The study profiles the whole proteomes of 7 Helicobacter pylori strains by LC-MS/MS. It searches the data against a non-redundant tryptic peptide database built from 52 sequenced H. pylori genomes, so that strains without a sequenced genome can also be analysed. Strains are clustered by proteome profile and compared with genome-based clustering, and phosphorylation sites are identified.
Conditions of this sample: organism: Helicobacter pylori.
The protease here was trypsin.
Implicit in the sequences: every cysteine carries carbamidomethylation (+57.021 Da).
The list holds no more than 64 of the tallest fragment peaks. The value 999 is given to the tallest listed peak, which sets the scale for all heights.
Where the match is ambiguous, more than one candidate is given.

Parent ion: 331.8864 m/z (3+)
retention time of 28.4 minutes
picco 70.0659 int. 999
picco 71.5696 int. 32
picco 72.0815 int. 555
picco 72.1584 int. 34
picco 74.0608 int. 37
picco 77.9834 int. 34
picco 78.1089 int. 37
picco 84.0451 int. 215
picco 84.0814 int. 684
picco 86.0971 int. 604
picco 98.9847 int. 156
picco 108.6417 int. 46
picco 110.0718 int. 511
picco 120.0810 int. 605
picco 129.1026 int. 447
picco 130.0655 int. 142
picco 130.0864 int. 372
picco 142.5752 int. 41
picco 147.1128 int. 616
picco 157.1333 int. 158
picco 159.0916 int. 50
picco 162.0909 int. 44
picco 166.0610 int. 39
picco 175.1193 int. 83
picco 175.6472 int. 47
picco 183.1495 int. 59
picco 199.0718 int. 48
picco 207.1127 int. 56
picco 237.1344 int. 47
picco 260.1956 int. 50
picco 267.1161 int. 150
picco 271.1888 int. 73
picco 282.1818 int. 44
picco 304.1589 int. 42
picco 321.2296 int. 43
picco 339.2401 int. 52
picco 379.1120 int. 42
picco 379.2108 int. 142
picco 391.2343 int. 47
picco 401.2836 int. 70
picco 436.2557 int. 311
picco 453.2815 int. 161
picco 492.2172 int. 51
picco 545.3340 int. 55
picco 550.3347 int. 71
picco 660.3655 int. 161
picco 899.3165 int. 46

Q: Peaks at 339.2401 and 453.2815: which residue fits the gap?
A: The match is asparagine (N): gap 114.0414, residue mass 114.0429.

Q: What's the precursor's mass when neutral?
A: A neutral mass of 992.637 Da follows from (m/z − 1.00728) × 3.

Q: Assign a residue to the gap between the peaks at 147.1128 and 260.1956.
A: The difference is 113.0828, which corresponds to leucine or isoleucine (L/I), residue mass 113.0841.

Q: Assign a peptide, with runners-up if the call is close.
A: KPLNPIAIK
Match confidence: firm, 98%

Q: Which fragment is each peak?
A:
70.0659,imm P
74.0608,y1(2+)
84.0814,imm K-17
86.0971,imm L/I
129.1026,y1-18
130.0864,y1-17
147.1128,y1
260.1956,y2
271.1888,y5(2+)
282.1818,PIA internal
321.2296,b3-18
339.2401,b3
436.2557,b4-17
453.2815,b4
550.3347,b5

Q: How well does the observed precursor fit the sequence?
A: The calculated m/z is 331.8867, so the error is -0.9 ppm.